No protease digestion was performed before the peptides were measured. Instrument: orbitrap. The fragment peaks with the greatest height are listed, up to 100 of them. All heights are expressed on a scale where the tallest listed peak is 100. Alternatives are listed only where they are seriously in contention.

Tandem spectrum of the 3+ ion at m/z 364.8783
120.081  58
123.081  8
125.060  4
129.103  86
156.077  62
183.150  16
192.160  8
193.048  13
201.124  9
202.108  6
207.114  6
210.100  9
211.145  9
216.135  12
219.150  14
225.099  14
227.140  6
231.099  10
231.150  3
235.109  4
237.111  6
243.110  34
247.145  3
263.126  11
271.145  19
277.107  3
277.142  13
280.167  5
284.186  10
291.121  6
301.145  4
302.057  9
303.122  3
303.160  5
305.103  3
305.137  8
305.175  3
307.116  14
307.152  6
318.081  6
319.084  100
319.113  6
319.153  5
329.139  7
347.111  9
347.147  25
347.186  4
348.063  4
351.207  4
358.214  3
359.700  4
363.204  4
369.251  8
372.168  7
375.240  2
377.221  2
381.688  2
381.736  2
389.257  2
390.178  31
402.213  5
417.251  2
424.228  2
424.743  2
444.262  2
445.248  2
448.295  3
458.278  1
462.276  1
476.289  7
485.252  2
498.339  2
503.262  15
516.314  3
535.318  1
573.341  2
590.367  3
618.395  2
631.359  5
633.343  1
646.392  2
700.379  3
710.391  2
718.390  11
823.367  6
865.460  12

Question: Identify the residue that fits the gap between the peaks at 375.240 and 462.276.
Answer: The gap is 87.036, which matches serine (S), residue mass 87.032.

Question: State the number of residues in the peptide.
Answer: 9 amino acid residues.

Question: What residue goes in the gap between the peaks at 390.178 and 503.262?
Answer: The peaks are 113.084 apart, matching leucine or isoleucine (L/I) with residue mass 113.084.

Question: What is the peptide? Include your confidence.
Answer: KVFSKIFSH (confident, 99%)

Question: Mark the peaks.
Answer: immonium F = 120.081, y1 = 156.077, b2-NH3 = 211.145, y2-H2O = 225.099, y2 = 243.110, b3-NH3 = 358.214, y6²⁺ = 359.700, int FSK = 363.204, y3-H2O = 372.168, b3 = 375.240, int KIF = 389.257, y3 = 390.178, b7-NH3²⁺ = 417.251, y7-H2O²⁺ = 424.228, b4-H2O = 444.262, b4-NH3 = 445.248, b4 = 462.276, int FSKI = 476.289, y4-H2O = 485.252, y4 = 503.262, b5-NH3 = 573.341, b5 = 590.367, y5 = 631.359, y6-H2O = 700.379, y6 = 718.390, y7 = 865.460

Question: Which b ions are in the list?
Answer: b3, b4 and b5.

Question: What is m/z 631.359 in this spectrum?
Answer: m/z 631.359 is assigned as y5, that is, the last 5 residues (KIFSH), charge 1+.

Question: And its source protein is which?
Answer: Cytochrome P450 26B1 (CYP26B1, Q9NR63), residues 143 to 151.